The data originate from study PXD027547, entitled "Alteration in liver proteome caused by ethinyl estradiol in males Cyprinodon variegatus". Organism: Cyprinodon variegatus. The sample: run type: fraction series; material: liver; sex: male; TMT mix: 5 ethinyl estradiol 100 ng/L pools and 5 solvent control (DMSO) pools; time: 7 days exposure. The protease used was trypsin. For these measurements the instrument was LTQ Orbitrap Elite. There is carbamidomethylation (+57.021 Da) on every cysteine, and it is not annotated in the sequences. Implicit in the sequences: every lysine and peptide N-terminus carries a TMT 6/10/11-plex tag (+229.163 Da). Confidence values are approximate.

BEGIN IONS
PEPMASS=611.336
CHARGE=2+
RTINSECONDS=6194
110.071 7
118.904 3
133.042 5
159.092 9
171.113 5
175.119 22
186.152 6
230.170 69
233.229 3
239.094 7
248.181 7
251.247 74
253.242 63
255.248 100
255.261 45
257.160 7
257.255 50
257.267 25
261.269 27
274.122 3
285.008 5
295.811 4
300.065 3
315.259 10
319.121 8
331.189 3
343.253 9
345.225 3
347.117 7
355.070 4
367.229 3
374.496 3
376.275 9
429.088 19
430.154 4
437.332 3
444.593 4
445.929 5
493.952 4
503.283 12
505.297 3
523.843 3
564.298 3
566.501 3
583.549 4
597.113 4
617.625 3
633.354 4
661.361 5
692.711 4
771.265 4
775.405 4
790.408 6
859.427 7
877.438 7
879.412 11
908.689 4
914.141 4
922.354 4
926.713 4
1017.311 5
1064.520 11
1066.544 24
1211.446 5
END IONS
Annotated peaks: y1 +R (175.12), y3 +AV (345.23), y7 (879.41), b1 +I (343.25), b2 +C (503.28), b4 +WT (790.41), b5 +S (877.44), y2-NH3 (257.16), b5-H2O (859.43), a1 (315.26), a3 (661.36), Imm-C(cam) (133.04), Imm-W (159.09), intact tag (230.17)
First choice: ICWTSAVR, highly likely, 90%
PTMs: only the fixed ones; Explained intensity: 23%; Bond coverage: 5 of 7; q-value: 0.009; Source protein: Amine oxidase (A0A3Q2DHG4); Protein positions: 135-142; Observed mass: 1220.657 Da; Order taken from the database: W3-T4, A6-V7